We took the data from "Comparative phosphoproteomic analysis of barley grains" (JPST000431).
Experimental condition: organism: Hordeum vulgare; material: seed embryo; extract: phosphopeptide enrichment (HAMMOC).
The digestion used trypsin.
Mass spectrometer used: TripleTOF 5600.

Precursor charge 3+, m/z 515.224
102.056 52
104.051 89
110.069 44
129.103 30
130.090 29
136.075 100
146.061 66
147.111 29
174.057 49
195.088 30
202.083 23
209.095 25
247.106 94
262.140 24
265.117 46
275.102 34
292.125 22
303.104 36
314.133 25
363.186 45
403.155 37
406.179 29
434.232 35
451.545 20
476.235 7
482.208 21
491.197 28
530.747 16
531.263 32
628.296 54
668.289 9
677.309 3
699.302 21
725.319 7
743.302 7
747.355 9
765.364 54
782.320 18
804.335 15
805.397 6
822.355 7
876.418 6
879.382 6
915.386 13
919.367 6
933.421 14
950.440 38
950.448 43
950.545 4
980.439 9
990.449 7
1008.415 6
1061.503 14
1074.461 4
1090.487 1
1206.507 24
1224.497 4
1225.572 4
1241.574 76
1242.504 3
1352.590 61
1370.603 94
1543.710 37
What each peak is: [(102.056, "E immonium"), (104.051, "M immonium"), (110.069, "H immonium"), (129.103, "y(1)-H2O"), (136.075, "Y immonium"), (146.061, "a(1)"), (147.111, "y(1)"), (174.057, "b(1)"), (195.088, "internal HG"), (262.140, "y(2)"), (275.102, "a(2)"), (303.104, "b(2)"), (363.186, "y(3)"), (434.232, "y(4)"), (530.747, "y(10)-H2O^2"), (628.296, "y(6)"), (747.355, "y(7)-H2O"), (765.364, "y(7)"), (933.421, "y(9)-NH3"), (950.448, "y(9)"), (1241.574, "y(11)"), (1352.590, "y(12)-H2O"), (1370.603, "y(12)")]
First choice: (+42.01)-MEYQGQHGHATDK
Estimated probability: 0.99
Mods: acetylation on the N-terminus
Theoretical neutral mass: 1542.6521 Da
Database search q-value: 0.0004
Precursor neutral mass: 1542.650 Da